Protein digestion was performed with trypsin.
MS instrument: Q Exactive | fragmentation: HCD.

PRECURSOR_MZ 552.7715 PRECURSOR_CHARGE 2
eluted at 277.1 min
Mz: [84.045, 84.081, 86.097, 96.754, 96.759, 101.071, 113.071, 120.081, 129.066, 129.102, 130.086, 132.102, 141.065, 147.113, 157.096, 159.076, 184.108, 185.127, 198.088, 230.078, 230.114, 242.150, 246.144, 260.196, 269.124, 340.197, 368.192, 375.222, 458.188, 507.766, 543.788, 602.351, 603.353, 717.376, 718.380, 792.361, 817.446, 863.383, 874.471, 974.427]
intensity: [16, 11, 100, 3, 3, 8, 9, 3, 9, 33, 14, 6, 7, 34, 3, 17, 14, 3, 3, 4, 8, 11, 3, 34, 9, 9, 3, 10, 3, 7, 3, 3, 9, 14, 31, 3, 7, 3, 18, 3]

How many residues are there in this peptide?
A total of 10 residues.

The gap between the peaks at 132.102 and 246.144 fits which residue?
That is a gap of 114.042, so it matches asparagine (N) (residue mass 114.043).

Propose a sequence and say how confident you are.
1. AGLAEKC(cam)ENL [99%]

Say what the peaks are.
84.045 imm. E-H2O, 84.081 imm. K-NH3, 86.097 imm. L/I, 101.071 a2, 129.066 b2, 132.102 y1, 242.150 b3, 246.144 y2, 792.361 y6, 863.383 y7

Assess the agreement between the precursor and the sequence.
Compared with the calculated m/z (552.7713), the error amounts to +0.3 ppm.

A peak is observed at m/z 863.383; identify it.
Ion y7 is the peak at m/z 863.383: the last 7 residues (AEKCENL), charge 1+.

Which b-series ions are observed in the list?
b2 and b3.

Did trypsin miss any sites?
The number of missed sites is 1: after K6.